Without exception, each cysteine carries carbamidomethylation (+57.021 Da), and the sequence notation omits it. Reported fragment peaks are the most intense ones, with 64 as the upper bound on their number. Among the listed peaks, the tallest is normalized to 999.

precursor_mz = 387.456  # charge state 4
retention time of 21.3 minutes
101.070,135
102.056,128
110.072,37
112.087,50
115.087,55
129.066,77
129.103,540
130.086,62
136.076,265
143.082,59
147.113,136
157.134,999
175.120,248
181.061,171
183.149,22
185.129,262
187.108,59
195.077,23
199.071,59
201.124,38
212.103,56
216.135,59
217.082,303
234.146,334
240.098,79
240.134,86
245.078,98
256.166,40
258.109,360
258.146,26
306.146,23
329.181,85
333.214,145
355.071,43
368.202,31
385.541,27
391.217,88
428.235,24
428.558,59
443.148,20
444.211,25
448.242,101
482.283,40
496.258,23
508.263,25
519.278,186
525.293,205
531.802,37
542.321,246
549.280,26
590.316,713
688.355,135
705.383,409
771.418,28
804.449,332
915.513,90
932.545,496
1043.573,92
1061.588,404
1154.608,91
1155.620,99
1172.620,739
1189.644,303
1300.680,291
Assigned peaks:
m/z 101.070: Imm-Q
m/z 102.056: Imm-E
m/z 112.087: Imm-R-NH3
m/z 136.076: Imm-Y
m/z 175.120: y1
m/z 201.124: a2
m/z 212.103: int. PN
m/z 217.082: int. DE-CO
m/z 240.098: int. EQ-H2O
m/z 240.134: int. EK-H2O
m/z 245.078: int. DE
m/z 258.109: int. EQ
m/z 258.146: int. EK
m/z 428.235: y3-NH3
m/z 525.293: y4-NH3
m/z 542.321: y4
m/z 688.355: y5-NH3
m/z 705.383: y5
m/z 804.449: y6
m/z 915.513: y7-NH3
m/z 932.545: y7
m/z 1043.573: y8-H2O
m/z 1061.588: y8
m/z 1172.620: y9-NH3
m/z 1189.644: y9
m/z 1300.680: y10-H2O
Putative peptide: LDEQEKVYPNRR
Chance of being right: 0.99
Modifications: none | Theoretical neutral mass: 1545.7900 Da | Explained intensity: 53% | Bond coverage: 7 of 11 | Order not shown by the fragments: L1-E3, P9-R11
Likely interfering peptide: ALAADVSK [z=2] - y1 147.113, b2 185.129, y2 234.146, b3 256.166, y3 333.214, y4 448.242, y5 519.278, y6 590.316

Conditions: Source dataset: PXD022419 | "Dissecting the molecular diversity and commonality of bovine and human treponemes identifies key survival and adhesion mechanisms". Digestion was done with trypsin. Measurements were performed with Q Exactive as the instrument.